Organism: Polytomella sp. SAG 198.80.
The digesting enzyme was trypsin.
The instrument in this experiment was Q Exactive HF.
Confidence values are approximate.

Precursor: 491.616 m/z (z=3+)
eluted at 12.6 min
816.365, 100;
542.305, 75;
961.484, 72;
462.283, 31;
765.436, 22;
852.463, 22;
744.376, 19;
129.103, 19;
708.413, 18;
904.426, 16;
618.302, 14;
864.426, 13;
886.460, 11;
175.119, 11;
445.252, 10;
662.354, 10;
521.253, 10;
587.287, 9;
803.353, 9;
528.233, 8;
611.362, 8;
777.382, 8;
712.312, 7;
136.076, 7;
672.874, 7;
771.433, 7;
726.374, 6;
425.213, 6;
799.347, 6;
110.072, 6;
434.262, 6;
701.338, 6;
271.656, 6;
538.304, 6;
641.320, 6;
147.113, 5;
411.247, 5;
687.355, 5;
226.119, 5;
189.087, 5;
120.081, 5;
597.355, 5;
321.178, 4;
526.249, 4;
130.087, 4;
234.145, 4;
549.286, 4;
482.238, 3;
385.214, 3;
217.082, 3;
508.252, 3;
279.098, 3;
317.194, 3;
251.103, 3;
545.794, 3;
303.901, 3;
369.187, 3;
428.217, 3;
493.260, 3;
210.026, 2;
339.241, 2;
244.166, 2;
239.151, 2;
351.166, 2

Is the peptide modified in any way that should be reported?
The answer is no.

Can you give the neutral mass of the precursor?
The value is 1471.826 Da, the product of (m/z − 1.00728) and 3.

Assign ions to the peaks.
147.11 [y1+], 234.15 [y2+], 321.18 [y3+], 434.26 [y4+], 549.29 [y5+], 864.43 [y8+], 961.48 [y9+], 672.87 [y13++], 129.10 [y1-H2O+], 130.09 [y1-NH3+]

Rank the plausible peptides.
1) KAAIKPSDLDLSSK (firm, 99%)

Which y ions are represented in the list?
y1, y2, y3, y4, y5, y8, y9 and y13.

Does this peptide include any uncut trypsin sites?
1 skipped, after K1.